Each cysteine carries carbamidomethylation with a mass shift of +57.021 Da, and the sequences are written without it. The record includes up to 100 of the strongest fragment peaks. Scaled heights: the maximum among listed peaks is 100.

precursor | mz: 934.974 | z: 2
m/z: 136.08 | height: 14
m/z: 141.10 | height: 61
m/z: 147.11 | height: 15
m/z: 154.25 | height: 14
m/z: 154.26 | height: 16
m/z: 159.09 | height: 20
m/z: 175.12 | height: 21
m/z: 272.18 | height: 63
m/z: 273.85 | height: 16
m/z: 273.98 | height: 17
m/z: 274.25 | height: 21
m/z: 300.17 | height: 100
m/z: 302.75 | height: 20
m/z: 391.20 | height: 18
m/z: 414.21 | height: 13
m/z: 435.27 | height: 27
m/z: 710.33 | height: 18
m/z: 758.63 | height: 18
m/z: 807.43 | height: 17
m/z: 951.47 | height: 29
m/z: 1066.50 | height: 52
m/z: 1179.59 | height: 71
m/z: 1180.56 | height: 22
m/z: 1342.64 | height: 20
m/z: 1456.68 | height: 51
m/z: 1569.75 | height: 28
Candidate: IWLNYLDQICDLFR
Certainty: 0.99
PTMs: only the fixed ones
Formula: C87H129N21O23S
Calculated mass: 1867.9291 Da
Bond coverage: 9 of 13
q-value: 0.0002
Organism: Drosophila melanogaster
Observed mass: 1867.933 Da
Peak assignments: 300.17: b2, 1179.59: y9, 272.18: a2, 1066.50: y8, 1456.68: y11, 951.47: y7, 1569.75: y12, 435.27: y3, 175.12: y1, 159.09: imm. W, 1342.64: y10, 710.33: y5, 391.20: int LNY, 136.08: imm. Y

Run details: This one is from Drosophila melanogaster. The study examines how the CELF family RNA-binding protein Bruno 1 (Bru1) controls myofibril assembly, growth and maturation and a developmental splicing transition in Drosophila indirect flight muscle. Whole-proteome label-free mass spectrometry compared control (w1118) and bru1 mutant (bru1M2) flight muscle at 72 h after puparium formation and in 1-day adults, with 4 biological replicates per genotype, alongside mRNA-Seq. Peptides were produced with trypsin as the protease. Instrument = Q Exactive HF; fragmentation = HCD.